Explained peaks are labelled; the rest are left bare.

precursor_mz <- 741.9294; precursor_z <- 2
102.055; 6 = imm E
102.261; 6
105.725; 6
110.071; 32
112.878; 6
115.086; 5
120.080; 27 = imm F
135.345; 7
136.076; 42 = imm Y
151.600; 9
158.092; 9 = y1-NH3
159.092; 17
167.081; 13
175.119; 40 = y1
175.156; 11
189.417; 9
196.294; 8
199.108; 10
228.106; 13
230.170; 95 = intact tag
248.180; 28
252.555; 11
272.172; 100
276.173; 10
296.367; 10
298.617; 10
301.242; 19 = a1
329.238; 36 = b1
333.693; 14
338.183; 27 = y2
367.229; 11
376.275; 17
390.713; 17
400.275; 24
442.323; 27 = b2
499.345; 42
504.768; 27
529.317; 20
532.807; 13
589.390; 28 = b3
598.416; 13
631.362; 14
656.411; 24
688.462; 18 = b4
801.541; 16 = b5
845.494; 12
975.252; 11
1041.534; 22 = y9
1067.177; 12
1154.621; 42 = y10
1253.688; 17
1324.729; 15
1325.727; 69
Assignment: (tmt)-VIFVISAGEYR
Probability: 0.99
Molecular formula: C67[13C]4H112N15[15N]O18
Theoretical neutral mass: 1481.8445 Da
Precursor error: -0.2 ppm
Explained intensity: 40%
Bond coverage: 7 of 10
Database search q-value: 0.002
From protein: VWFA domain-containing protein (COL6A6, A0ABI7ZNB0)
Taxon: Felis catus
Measured neutral mass: 1481.844 Da

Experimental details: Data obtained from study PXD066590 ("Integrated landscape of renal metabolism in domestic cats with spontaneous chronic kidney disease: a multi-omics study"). The biological material was derived from Felis catus. Sample details: material: kidney medulla. Peptides were generated by digestion with trypsin. Spectra were acquired on Orbitrap Fusion Lumos.